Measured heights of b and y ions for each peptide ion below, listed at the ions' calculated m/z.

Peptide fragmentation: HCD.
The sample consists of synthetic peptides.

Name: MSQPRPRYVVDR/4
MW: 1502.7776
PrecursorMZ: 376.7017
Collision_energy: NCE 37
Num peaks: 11
175.119 100 y1
195.111 5 y3^2
290.146 8 y2
386.556 13 y9^3
389.214 20 y3
429.242 8 y10^3
452.754 29 y7^2
458.253 29 y11^3
488.283 11 y4
651.346 14 y5
904.500 2 y7

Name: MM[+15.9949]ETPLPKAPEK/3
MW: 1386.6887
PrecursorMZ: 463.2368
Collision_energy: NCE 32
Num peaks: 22
147.113 22 y1
276.155 4 y2
279.083 19 b2
335.200 30 y6^2
373.208 60 y3
391.742 2 y7^2
408.126 7 b3
440.269 21 y8^2
444.245 36 y4
490.792 12 y9^2
508.251 1 b9^2
509.173 40 b4
555.314 4 y10^2
572.340 13 y5
606.226 6 b5
628.831 9 y11^2
669.393 100 y6
782.477 6 y7
879.530 34 y8
980.578 5 y9
1015.495 1 b9
1109.620 1 y10

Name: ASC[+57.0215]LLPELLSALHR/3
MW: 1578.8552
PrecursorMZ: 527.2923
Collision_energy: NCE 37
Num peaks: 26
159.076 12 b2
175.119 21 y1
213.135 1 y3^2
248.653 2 y4^2
292.169 5 y5^2
312.178 12 y2
319.107 14 b3
348.711 3 y6^2
405.253 2 y7^2
425.262 18 y3
432.191 9 b4
469.775 2 y8^2
496.299 24 y4
518.301 43 y9^2
545.275 9 b5
574.843 7 y10^2
583.331 100 y5
642.328 1 b6
696.415 53 y6
771.371 3 b7
809.499 41 y7
884.455 1 b8
938.542 20 y8
1035.595 50 y9
1148.679 5 y10
1261.763 1 y11

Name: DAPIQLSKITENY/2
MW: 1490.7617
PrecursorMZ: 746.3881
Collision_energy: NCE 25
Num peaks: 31
182.081 6 y1
187.071 3 b2
284.124 15 b3
296.124 21 y2
397.208 8 b4
425.167 4 y3
427.243 1 b8^2
483.785 1 b9^2
525.267 8 b5
526.214 7 y4
534.308 2 b10^2
548.288 2 y9^2
598.830 2 b11^2
604.830 1 y10^2
638.351 12 b6
639.298 2 y5
653.356 100 y11^2
655.851 4 b12^2
688.875 2 y12^2
725.383 4 b7
767.393 6 y6
853.478 3 b8
854.425 19 y7
966.562 11 b9
967.509 17 y8
1067.609 5 b10
1095.568 15 y9
1196.652 7 b11
1208.652 3 y10
1305.705 2 y11
1310.695 1 b12

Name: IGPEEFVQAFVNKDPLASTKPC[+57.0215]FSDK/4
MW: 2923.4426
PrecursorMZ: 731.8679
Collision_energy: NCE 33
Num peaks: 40
147.113 41 y1
171.113 22 b2
262.140 9 y2
268.166 9 b3
349.172 9 y3
377.165 5 y6^2
397.208 9 b4
441.213 10 y7^2
496.240 7 y4
526.251 6 b5
535.253 12 y9^2
569.951 5 y15^3
570.771 12 y10^2
651.996 8 y17^3
673.319 8 b6
675.840 72 y12^2
718.361 10 y19^3
733.353 27 y13^2
751.384 20 y20^3
753.324 100 y6
772.388 7 b7
797.401 17 y14^2
800.407 21 y21^3
836.422 7 b15^2
843.421 28 y22^3
854.422 36 y15^2
886.435 21 y23^3
903.956 23 y16^2
918.786 11 y24^3
937.793 19 y25^3
977.491 37 y17^2
982.466 13 y8
1013.009 24 y18^2
1069.498 29 y9
1077.038 15 y19^2
1126.573 12 y20^2
1140.535 20 y10
1200.107 9 y21^2
1350.672 28 y12
1465.699 7 y13

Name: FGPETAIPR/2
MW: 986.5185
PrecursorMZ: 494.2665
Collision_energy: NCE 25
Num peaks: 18
175.119 1 y1
205.097 4 b2
272.172 11 y2
279.174 1 y5^2
302.150 1 b3
343.695 1 y6^2
385.256 6 y3
392.222 100 y7^2
420.732 12 y8^2
431.193 3 b4
456.293 11 y4
532.240 1 b5
557.341 19 y5
603.277 1 b6
686.383 6 y6
716.361 1 b7
783.436 7 y7
840.457 7 y8

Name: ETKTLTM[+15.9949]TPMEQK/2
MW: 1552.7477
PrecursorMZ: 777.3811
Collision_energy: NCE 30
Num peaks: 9
147.113 20 y1
275.171 34 y2
460.240 22 b4
632.307 79 y5
662.336 76 y11^2
712.860 25 y12^2
733.355 67 y6
981.438 100 y8
1195.570 88 y10

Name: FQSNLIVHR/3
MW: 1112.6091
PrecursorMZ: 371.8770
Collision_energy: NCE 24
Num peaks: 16
156.593 3 y2^2
175.119 32 y1
206.127 9 y3^2
262.669 3 y4^2
276.134 17 b2
312.178 24 y2
319.211 3 y5^2
376.232 11 y6^2
411.246 100 y3
419.748 18 y7^2
477.209 10 b4
483.778 5 y8^2
524.330 37 y4
590.293 13 b5
637.414 8 y5
751.457 5 y6

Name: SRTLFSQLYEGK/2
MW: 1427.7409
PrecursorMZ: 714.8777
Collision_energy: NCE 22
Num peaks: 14
147.113 10 y1
204.134 100 y2
333.177 42 y3
496.240 35 y4
605.341 21 b5
609.324 10 y5
692.373 12 b6
820.431 7 b7
824.415 10 y7
933.515 45 b8
971.483 10 y8
1096.579 39 b9
1225.621 77 b10
1282.643 12 b11

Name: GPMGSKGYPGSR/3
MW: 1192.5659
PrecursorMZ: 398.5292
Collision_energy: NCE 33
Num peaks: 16
155.081 44 b2
175.119 41 y1
208.616 34 y4^2
262.151 6 y2
319.172 30 y3
382.706 16 y7^2
416.225 100 y4
426.222 6 y8^2
454.733 22 y9^2
520.253 25 y10^2
558.270 4 b6
579.289 16 y5
615.292 5 b7
636.310 79 y6
764.405 10 y7
908.458 8 y9

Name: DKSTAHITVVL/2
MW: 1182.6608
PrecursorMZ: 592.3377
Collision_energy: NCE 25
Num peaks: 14
132.102 10 y1
231.170 28 y2
244.129 5 b2
427.722 11 b8^2
477.256 55 b9^2
526.790 100 b10^2
534.824 3 y10^2
640.305 5 b6
681.429 3 y6
753.389 10 b7
854.437 7 b8
940.546 9 y9
953.505 43 b9
1052.573 13 b10

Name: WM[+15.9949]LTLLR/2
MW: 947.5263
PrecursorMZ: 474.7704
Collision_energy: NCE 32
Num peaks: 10
175.119 17 y1
288.203 7 y2
334.122 14 b2
381.731 1 y6^2
401.287 10 y3
447.206 2 b3
502.335 39 y4
615.419 100 y5
661.338 1 b5
762.454 39 y6

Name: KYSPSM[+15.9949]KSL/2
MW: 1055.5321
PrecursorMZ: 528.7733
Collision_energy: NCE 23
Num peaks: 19
132.102 3 y1
219.134 45 y2
292.166 43 b2
339.678 3 y6^2
347.229 12 y3
379.198 38 b3
383.194 3 y7^2
419.710 17 b7^2
463.226 100 b8^2
464.726 6 y8^2
476.250 2 b4
494.264 4 y4
563.282 6 b5
581.296 6 y5
678.349 61 y6
710.318 26 b6
765.381 86 y7
838.413 49 b7
928.444 80 y8

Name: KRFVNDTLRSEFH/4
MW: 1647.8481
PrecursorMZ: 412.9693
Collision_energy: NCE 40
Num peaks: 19
156.077 100 y1
216.640 1 b3^2
285.203 4 b2
303.145 13 y2
338.164 1 y5^2
380.709 1 b6^2
394.706 5 y6^2
431.233 1 b7^2
432.272 3 b3
445.230 9 y7^2
502.743 4 y8^2
507.592 1 y12^3
519.220 4 y4
531.340 5 b4
559.765 1 y9^2
673.862 1 b11^2
788.405 6 y6
889.453 2 y7
1004.480 1 y8